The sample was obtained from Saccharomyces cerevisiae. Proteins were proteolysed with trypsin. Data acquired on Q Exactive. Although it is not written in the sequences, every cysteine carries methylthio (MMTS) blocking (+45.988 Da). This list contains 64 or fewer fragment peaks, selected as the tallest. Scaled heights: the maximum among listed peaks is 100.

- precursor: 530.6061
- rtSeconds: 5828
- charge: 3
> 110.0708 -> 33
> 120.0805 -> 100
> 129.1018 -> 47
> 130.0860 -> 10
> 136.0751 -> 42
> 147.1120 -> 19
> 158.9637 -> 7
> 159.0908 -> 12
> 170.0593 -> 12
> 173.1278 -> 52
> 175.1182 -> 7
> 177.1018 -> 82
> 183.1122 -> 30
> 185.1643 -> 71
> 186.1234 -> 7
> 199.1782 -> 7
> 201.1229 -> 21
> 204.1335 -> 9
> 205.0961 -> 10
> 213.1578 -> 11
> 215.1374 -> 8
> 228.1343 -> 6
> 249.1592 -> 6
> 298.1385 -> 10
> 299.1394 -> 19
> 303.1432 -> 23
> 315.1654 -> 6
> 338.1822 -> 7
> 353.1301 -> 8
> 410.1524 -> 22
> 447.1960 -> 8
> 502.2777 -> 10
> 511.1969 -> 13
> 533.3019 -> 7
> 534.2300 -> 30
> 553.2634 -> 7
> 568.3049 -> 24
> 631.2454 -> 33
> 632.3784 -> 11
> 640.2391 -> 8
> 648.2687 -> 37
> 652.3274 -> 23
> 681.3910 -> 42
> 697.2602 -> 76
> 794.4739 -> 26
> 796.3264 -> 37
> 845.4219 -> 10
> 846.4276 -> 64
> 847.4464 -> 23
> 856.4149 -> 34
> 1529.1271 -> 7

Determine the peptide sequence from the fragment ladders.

The neutral mass is 1588.796 Da for the 3+ precursor at m/z 530.6061.

y series | from C-terminus | start H2O + H+ (19.018):
y1 147.1120: +128.0942 = K
y2 204.1335: +57.0215 = G
y3 353.1301: +148.9966 = C(+45.99)
y4 410.1524: +57.0223 = G
y5 511.1969: +101.0445 = T
y6 640.2391: +129.0422 = E
y7 697.2602: +57.0211 = G
y8 796.3264: +99.0662 = V
From: last y ion; to: whole peptide (MH+); difference: 793.48 = a gap, not read here

b ions, from the N-terminus, starting at a proton (1.007):
b? 568.3049: +567.2976 = a gap, not read here
b? 681.3910: +113.0861 = L/I
b? 794.4739: +113.0829 = L/I

Combined: [gap 567.2976]LLVGETGCGK. These steps give only the mass of each gap. Read L as L or I.

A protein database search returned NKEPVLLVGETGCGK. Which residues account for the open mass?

NKEPV accounts for the 567.2976 gap (calc. 567.302).
Calculated mass 1588.795 Da; observed 1588.796 Da.

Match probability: 99%
Fragment assignments:
  129.1018 y1-H2O
  130.0860 y1-NH3
  147.1120 y1
  186.1234 y2-H2O
  204.1335 y2
  353.1301 y3
  410.1524 y4
  511.1969 y5
  568.3049 b5
  640.2391 y6
  681.3910 b6
  697.2602 y7
  794.4739 b7
  796.3264 y8